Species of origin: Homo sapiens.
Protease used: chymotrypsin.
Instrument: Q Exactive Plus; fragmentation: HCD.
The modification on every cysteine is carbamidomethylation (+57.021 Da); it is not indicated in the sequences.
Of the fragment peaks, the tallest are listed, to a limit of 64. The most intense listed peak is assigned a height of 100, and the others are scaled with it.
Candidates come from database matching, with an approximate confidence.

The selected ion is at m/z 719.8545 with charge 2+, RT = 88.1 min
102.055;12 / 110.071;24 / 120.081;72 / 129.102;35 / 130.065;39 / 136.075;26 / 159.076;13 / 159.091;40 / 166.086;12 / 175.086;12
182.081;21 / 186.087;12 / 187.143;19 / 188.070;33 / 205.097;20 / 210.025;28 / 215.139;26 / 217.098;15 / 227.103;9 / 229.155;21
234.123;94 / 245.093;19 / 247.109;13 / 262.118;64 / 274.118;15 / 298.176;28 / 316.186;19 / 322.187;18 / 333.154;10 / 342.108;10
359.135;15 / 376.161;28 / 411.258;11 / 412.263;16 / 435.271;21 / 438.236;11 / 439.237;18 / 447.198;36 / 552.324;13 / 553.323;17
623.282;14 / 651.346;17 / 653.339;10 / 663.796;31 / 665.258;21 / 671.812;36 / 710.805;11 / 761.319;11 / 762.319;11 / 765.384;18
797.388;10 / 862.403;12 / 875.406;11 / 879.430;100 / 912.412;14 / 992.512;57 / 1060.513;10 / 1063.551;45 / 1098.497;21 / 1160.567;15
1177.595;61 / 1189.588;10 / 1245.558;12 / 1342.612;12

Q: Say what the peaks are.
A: 102.06 -> immonium E; 120.08 -> immonium F; 166.09 -> y1; 186.09 -> int(NA); 234.12 -> a2; 245.09 -> b2-NH3; 262.12 -> b2; 322.19 -> y2; 333.15 -> int(FNA); 359.14 -> b3-NH3; 376.16 -> b3; 435.27 -> y3; 447.20 -> b4; 651.35 -> y5; 765.38 -> y6; 862.40 -> y7-NH3; 875.41 -> b8; 879.43 -> y7; 992.51 -> y8; 1063.55 -> y9; 1160.57 -> y10-NH3; 1177.60 -> y10

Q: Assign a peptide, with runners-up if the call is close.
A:
  NFNAINNSEIRF 99%

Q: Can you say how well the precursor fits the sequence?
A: The calculated m/z equals 719.8573; accordingly, the error equals -3.9 ppm.

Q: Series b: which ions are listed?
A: b2, b3, b4 and b8.

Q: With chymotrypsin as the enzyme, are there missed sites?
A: The count is 1, after F2.